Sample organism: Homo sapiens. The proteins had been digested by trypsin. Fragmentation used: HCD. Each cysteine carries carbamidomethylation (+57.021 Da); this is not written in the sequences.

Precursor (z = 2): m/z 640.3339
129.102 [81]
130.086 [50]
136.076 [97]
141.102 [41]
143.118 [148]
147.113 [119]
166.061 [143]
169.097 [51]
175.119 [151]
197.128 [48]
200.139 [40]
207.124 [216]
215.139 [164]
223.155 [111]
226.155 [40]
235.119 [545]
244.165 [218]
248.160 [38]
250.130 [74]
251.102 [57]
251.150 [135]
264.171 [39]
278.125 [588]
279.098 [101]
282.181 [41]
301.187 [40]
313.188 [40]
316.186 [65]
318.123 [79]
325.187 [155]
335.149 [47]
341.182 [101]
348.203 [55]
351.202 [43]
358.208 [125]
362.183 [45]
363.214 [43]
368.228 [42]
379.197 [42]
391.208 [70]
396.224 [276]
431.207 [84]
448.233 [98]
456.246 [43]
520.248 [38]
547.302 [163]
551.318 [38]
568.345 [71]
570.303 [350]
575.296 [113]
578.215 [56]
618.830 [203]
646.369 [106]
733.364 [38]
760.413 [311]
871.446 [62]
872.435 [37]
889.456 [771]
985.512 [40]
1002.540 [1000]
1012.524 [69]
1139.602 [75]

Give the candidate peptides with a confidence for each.
(+43.01)-PHLENVVLCR [high]

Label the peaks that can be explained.
175.119 -> y1 | 335.149 -> y2 | 448.233 -> y3 | 547.302 -> y4 | 646.369 -> y5 | 760.413 -> y6 | 889.456 -> y7 | 1002.540 -> y8 | 1139.602 -> y9 | 570.303 -> y9++ | 278.125 -> b2 | 391.208 -> b3 | 520.248 -> b4 | 733.364 -> b6 | 318.123 -> y2-NH3 | 431.207 -> y3-NH3 | 871.446 -> y7-H2O | 872.435 -> y7-NH3 | 985.512 -> y8-NH3 | 250.130 -> a2 | 363.214 -> a3 | 223.155 -> internal-HL-CO | 251.150 -> internal-HL | 313.188 -> internal-NVV | 456.246 -> internal-LENV

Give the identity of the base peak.
Assignment for m/z 1002.540: y8, i.e. the last 8 residues (LENVVLCR), charge 1+.

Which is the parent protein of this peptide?
Origin recognition complex subunit 5 (ORC5, O43913), residues 2 to 11.

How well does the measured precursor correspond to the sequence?
Calculated m/z: 640.3324; error: +2.3 ppm.

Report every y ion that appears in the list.
y1, y2, y3, y4, y5, y6, y7, y8 and y9.